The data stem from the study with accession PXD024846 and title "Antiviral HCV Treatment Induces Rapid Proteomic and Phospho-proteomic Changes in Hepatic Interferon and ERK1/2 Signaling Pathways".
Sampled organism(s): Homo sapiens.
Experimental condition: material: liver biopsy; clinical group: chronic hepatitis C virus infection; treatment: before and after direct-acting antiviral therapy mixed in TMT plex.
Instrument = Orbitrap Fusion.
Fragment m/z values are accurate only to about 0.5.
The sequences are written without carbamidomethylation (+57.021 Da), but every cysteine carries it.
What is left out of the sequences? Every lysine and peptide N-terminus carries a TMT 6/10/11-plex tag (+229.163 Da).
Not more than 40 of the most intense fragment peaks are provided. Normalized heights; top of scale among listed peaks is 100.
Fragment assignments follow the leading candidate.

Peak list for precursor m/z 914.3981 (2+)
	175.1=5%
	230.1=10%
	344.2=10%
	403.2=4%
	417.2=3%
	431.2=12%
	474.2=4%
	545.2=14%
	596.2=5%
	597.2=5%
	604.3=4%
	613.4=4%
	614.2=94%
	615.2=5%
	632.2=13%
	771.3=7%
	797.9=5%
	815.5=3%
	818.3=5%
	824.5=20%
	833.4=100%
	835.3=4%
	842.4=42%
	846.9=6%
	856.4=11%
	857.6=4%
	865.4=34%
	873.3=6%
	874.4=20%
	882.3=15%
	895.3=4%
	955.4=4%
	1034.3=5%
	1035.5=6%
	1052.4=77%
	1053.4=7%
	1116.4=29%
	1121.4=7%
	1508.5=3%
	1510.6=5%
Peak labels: 614.2 = b4-H2O | 865.4 = precursor-H3PO4^2 | 545.2 = b3 | 632.2 = b4 | 431.2 = b2 | 344.2 = b1 | 175.1 = y1 | 818.3 = y7-NH3 | 403.2 = a2 | 895.3 = b7-H3PO4 | 604.3 = a4 | 835.3 = y7 | 1508.5 = b12-NH3 | 417.2 = y3
Rank 1: NSNSPPS[Phospho]PSSM[Oxidation]NQR
Conf.: 0.65
Lower-ranked matches: NSNS[Phospho]PPSPSSM[Oxidation]NQR - 0.30
The site of the modification is ambiguous.
Source protein: Interferon regulatory factor 2-binding protein 2 (IRF2BP2, Q7Z5L9)